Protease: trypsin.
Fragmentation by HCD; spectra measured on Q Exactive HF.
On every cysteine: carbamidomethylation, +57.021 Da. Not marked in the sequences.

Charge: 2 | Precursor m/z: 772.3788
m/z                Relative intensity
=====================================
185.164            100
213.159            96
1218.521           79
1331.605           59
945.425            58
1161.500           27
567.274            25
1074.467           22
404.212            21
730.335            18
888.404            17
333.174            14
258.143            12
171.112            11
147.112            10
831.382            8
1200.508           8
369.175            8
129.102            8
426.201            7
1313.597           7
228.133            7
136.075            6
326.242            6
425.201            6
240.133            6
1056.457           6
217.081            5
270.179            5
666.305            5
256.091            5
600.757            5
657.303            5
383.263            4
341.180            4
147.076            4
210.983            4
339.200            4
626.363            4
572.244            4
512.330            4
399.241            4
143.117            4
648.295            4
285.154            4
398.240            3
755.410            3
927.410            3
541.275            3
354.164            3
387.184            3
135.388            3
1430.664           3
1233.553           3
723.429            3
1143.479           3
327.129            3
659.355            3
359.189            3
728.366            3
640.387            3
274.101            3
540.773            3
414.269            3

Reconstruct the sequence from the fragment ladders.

The precursor ion at m/z 772.3788 carries charge 2+, so its neutral mass is 1542.743 Da.

y ions read from the C-terminal end; the starting point is water plus a proton (19.018):
y1 147.112: +128.094 = K
y 333.174: +186.062 = a gap (could be W, or A + D, or E + G, in either order)
y 404.212: +71.038 = A
y 567.274: +163.062 = Y
y 730.335: +163.061 = Y
y 831.382: +101.047 = T
y 888.404: +57.022 = G
y 945.425: +57.021 = G
y 1074.467: +129.042 = E
y 1161.500: +87.033 = S
y 1218.521: +57.021 = G
y 1331.605: +113.084 = L/I
y 1430.664: +99.059 = V
Remainder from the last y ion to MH+: 113.09 = L/I

Take a proton (1.007) as the start and read the b series from the N-terminus:
b2 213.159: +212.152 = a gap (could be L/I + V, in either order)
b3 326.242: +113.083 = L/I
b4 383.263: +57.021 = G

These singly charged ions give only part of the sequence: LVLGSEGGTYYA<gap 186.062>K. L is written for L/I.

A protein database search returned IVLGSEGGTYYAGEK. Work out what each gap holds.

Gap 186.062 -> GE (186.064)
The peptide's calculated mass is 1542.757 Da.

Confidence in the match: confident
What each peak is: 129.102 (y1-H2O+) | 136.075 (imm(Y)) | 143.117 (int(LG-CO)) | 147.112 (y1+) | 171.112 (int(LG)) | 185.164 (a2+) | 213.159 (b2+) | 217.081 (int(SE)) | 256.091 (int(GSE-H2O)) | 258.143 (y2-H2O+) | 270.179 (int(VLG)) | 274.101 (int(GSE)) | 326.242 (b3+) | 333.174 (y3+) | 383.263 (b4+) | 387.184 (y4-NH3+) | 404.212 (y4+) | 567.274 (y5+) | 572.244 (y11-H2O++) | 600.757 (y12-H2O++) | 657.303 (y13-H2O++) | 666.305 (y13++) | 730.335 (y6+) | 831.382 (y7+) | 888.404 (y8+) | 927.410 (y9-H2O+) | 945.425 (y9+) | 1056.457 (y10-H2O+) | 1074.467 (y10+) | 1143.479 (y11-H2O+) | 1161.500 (y11+) | 1200.508 (y12-H2O+) | 1218.521 (y12+) | 1313.597 (y13-H2O+) | 1331.605 (y13+) | 1430.664 (y14+)